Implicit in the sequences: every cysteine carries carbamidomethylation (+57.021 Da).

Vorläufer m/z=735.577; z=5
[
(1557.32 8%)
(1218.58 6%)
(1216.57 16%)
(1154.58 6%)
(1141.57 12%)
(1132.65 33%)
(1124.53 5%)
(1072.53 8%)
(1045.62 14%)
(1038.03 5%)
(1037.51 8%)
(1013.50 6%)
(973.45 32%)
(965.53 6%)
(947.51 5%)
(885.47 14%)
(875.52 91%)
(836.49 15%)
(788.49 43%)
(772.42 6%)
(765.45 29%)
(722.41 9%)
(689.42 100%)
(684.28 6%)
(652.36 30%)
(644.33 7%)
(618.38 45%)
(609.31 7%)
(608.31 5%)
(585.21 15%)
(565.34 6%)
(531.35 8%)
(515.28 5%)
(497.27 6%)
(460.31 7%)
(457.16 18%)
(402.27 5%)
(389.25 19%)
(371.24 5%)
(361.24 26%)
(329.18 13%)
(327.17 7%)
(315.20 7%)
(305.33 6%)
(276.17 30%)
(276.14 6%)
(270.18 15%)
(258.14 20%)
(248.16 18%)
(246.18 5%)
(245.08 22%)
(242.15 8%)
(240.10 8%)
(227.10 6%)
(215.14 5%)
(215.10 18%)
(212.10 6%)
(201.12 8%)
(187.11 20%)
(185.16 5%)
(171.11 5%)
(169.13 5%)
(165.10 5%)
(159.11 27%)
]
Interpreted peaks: 246.18 [y2+], 402.27 [y4+], 565.34 [y5+], 652.36 [y6+], 765.45 [y7+], 836.49 [y8+], 171.11 [b2+], 258.14 [b3+], 515.28 [b5+], 644.33 [b6+], 772.42 [b7+], 947.51 [y9-NH3+], 497.27 [b5-H2O+], 1037.51 [b20-H2O++]
Likeliest peptide: LGSKEEKPVFFVFHGGSGSTVDEFQQAISYGVVK - 0.90
Formula: C169H253N41O51
Theoretical neutral mass: 3672.8464 Da
Share of listed intensity explained: 16%
Bonds covered: 11 of 33
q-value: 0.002
Protein: Fructose-bisphosphate aldolase (BJF96_g46, A0A2J8D910)
Organism: Verticillium dahliae
Neutral mass: 3672.849 Da
Stretches of unproven order: L1-G2, K4-E5, P8-Q26, G31-V32, V33-K34

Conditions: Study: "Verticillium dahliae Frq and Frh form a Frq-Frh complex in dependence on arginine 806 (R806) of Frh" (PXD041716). The sample was sourced from Verticillium dahliae JR2. Conditions of this sample: strain: JR2; material: mycelium; medium: simulated xylem medium; time: 2 days; extract: GFP pull-down eluate. Protein cleavage by trypsin. The instrument used was Q Exactive HF. Fragment m/z values are singly charged equivalents where a charge could be assigned, and as recorded otherwise.